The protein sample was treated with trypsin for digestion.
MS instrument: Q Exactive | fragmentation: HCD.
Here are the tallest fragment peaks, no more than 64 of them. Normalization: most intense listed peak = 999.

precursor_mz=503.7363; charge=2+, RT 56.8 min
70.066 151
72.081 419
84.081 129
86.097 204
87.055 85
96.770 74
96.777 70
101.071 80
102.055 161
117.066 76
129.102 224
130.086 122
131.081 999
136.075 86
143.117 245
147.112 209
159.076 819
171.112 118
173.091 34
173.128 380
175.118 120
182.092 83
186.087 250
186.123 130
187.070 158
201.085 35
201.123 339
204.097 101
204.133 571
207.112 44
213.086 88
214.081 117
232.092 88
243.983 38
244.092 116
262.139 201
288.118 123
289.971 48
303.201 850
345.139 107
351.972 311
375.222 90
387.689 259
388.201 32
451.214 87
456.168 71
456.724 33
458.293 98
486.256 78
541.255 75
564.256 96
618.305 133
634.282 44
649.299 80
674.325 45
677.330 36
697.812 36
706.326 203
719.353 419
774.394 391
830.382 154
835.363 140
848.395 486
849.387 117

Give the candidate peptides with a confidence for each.
SAETDQIDK
Confidence in the match: 99%
Alternatives: none

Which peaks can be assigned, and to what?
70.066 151 ?
72.081 419 ?
84.081 129 immonium K-NH3
86.097 204 immonium L/I
87.055 85 ?
96.770 74 ?
96.777 70 ?
101.071 80 immonium Q
102.055 161 immonium E
117.066 76 ?
129.102 224 y1-H2O
130.086 122 y1-NH3
131.081 999 a2
136.075 86 ?
143.117 245 ?
147.112 209 y1
159.076 819 b2
171.112 118 ?
173.091 34 ?
173.128 380 ?
175.118 120 ?
182.092 83 ?
186.087 250 ?
186.123 130 ?
187.070 158 ?
201.085 35 ?
201.123 339 ?
204.097 101 ?
204.133 571 ?
207.112 44 ?
213.086 88 ?
214.081 117 ?
232.092 88 ?
243.983 38 ?
244.092 116 ?
262.139 201 y2
288.118 123 b3
289.971 48 ?
303.201 850 ?
345.139 107 TDQ internal
351.972 311 ?
375.222 90 y3
387.689 259 ?
388.201 32 ?
451.214 87 y8-H2O++
456.168 71 ?
456.724 33 ?
458.293 98 ?
486.256 78 y4-NH3
541.255 75 ?
564.256 96 ?
618.305 133 y5
634.282 44 ?
649.299 80 ?
674.325 45 ?
677.330 36 ?
697.812 36 ?
706.326 203 ?
719.353 419 y6
774.394 391 ?
830.382 154 y7-H2O
835.363 140 ?
848.395 486 y7
849.387 117 ?

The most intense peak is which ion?
The identity of the m/z 131.081 peak is a2: the first 2 residues (SA), charge 1+, minus CO.

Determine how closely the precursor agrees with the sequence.
Calc. m/z 503.7380, error -3.4 ppm.